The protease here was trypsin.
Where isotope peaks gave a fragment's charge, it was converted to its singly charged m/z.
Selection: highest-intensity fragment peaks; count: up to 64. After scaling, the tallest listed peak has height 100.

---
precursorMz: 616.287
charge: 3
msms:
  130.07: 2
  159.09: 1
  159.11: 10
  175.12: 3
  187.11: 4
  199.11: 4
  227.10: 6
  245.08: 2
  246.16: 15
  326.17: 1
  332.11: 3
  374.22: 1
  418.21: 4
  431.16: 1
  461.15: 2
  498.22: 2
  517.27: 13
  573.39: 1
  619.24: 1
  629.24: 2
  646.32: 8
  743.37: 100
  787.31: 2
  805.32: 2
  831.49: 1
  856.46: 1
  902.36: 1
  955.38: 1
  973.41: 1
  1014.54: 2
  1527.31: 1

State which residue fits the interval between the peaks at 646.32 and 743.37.
The peaks are 97.05 apart, matching proline (P) with residue mass 97.05.

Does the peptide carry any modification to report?
No.

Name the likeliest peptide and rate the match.
SVSEDEWSAIPEVGDAR
Probability: 99%

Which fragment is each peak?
{"imm(W)": 159.09, "a2": 159.11, "y1": 175.12, "b2": 187.11, "PE-CO internal": 199.11, "PE internal": 227.10, "ED internal": 245.08, "y2": 246.16, "PEV internal": 326.17, "SED internal": 332.11, "y4": 418.21, "SEDE internal": 461.15, "PEVGD internal": 498.22, "y5": 517.27, "b6-H2O": 629.24, "y6": 646.32, "y7": 743.37, "y8": 856.46, "b8-H2O": 902.36}

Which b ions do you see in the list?
b2.

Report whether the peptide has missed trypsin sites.
No, none.

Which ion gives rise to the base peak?
m/z 743.37 is due to y7, that is, the last 7 residues (PEVGDAR), charge 1+.

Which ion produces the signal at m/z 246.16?
m/z: 246.16 | Ion: y2 | Description: the last 2 residues (AR), charge 1+